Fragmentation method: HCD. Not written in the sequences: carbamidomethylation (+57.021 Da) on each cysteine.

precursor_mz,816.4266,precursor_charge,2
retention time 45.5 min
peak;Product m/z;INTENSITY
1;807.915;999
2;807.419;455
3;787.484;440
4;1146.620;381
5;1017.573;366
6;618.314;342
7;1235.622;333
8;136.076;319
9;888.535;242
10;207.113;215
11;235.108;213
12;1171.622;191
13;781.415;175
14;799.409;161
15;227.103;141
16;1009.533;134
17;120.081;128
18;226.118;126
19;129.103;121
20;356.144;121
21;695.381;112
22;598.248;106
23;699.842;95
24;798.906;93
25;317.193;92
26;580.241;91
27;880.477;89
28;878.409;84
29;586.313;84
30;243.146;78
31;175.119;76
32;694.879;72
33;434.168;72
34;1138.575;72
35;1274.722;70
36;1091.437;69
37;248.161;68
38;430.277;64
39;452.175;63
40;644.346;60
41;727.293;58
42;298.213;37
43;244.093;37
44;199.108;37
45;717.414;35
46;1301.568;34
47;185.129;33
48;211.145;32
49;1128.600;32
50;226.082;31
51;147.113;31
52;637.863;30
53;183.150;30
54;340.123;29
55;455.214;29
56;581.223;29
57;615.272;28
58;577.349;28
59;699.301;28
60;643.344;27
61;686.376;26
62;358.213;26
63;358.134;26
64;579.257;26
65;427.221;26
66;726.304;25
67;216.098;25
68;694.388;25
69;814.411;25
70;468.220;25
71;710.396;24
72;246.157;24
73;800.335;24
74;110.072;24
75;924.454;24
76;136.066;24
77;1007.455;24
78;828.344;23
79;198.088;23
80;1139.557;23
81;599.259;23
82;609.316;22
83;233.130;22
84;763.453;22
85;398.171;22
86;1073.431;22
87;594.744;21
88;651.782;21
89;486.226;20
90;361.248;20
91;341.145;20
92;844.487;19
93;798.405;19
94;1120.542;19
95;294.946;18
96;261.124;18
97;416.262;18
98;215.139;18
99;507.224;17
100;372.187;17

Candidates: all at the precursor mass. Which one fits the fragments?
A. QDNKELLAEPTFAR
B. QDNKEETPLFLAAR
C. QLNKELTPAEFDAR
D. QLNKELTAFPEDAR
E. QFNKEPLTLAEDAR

Candidate B. The b and y ions that match come to 12 for A, 16 for B, 2 for C, 2 for D and 2 for E.

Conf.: confident, 99%
Marked peaks:
120.081 → imm F
175.119 → y1
183.150 → internal PL-CO
185.129 → internal LA
199.108 → internal TP
211.145 → internal PL
216.098 → a2
226.082 → b2-H2O
243.146 → internal NK
244.093 → b2
246.157 → y2
317.193 → y3
340.123 → b3-H2O
358.134 → b3
358.213 → internal PLF
372.187 → internal NKE
430.277 → y4
468.220 → b4-H2O
486.226 → b4
577.349 → y5
598.248 → b5-NH3
615.272 → b5
637.863 → y11^2+
686.376 → y12-NH3^2+
694.879 → y12^2+
695.381 → y12^2+ isotope
726.304 → b6-H2O
727.293 → b6-NH3
787.484 → y7
807.419 → parent-H2O^2+
807.915 → parent-NH3^2+
828.344 → b7-NH3
888.535 → y8
1017.573 → y9
1128.600 → y10-H2O
1146.620 → y10
1274.722 → y11